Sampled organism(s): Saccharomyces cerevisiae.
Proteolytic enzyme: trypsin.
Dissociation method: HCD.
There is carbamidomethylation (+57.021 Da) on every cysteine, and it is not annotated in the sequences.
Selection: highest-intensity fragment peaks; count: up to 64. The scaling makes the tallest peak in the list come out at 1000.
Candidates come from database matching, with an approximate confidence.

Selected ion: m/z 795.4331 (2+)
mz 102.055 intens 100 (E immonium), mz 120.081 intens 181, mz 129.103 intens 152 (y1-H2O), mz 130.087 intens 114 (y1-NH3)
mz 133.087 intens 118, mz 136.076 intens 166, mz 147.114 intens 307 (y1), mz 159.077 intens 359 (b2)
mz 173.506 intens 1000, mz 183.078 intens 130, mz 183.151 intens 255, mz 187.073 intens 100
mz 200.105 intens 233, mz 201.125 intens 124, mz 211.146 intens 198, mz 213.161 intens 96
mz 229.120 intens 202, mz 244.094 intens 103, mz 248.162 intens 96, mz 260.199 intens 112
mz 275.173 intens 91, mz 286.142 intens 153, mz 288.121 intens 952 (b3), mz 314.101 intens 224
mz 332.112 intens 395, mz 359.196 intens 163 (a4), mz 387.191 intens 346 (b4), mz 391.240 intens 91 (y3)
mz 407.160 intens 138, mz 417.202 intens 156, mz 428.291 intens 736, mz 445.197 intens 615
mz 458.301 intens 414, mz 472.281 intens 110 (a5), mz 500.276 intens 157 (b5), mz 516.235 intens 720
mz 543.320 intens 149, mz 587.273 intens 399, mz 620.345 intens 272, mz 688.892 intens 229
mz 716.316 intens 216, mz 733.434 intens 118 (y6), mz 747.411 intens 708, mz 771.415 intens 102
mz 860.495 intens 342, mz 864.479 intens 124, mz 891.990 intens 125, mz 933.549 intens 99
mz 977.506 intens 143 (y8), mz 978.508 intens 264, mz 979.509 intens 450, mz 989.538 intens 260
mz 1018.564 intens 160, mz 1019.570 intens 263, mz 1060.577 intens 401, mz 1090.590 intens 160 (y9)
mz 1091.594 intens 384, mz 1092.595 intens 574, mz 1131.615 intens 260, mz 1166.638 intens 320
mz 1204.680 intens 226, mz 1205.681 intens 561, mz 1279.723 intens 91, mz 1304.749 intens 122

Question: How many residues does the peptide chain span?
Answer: 14 residues in total.

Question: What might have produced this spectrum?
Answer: TGEVLLDETLQLMK 98%

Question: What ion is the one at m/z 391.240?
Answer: At m/z 391.240 the ion is y3, which denotes the last 3 residues (LMK), charge 1+.

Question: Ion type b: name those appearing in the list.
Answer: b2, b3, b4 and b5.

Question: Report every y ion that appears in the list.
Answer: y1, y3, y6, y8 and y9.

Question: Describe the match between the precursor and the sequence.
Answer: A theoretical m/z of 795.4264 puts the error at +8.4 ppm.